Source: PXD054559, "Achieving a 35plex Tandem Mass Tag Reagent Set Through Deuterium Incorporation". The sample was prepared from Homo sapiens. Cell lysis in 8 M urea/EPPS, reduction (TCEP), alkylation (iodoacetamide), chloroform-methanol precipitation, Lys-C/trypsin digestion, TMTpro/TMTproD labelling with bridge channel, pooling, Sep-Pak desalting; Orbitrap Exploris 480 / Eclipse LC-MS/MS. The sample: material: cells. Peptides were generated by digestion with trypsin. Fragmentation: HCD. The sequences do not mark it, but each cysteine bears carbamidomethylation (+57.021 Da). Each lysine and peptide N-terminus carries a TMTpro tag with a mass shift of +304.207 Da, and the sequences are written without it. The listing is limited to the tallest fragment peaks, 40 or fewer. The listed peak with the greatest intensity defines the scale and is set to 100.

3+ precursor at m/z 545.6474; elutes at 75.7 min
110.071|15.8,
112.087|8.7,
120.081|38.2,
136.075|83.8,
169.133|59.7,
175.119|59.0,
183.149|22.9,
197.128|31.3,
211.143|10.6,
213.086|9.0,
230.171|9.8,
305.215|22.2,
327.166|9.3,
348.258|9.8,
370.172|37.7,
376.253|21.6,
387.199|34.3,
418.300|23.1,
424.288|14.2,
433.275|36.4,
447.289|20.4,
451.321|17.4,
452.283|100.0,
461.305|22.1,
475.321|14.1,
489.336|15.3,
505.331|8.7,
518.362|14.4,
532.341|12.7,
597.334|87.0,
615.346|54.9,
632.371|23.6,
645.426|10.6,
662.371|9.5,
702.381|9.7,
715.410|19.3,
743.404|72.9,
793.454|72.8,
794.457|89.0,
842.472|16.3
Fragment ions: 175.119 [y1 +R]; 387.199 [y3 +PD]; 597.334 [y5 +PL]; 793.454 [y7 +PV]; 452.283 [b1 +F]; 615.346 [b2 +Y]; 743.404 [b3 +Q]; 842.472 [b4 +V]; 370.172 [y3-NH3]; 424.288 [a1]; 715.410 [a3]; 169.133 [int. VP-CO]; 183.149 [int. PL-CO]; 197.128 [int. VP]; 211.143 [int. PL]; 213.086 [int. PD]; 112.087 [R-NH3 immonium]; 120.081 [F immonium]; 136.075 [Y immonium]; 305.215 [cleaved tag]
Best match: FYQVPVPLPDR (confident, 99%)
Modifications: only the fixed ones
Calculated monoisotopic mass: 1633.9153 Da
Share of listed intensity explained: 68%
Bond coverage: 7 of 10
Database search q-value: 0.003
Source protein: Small ribosomal subunit protein uS7m (MRPS7, Q9Y2R9)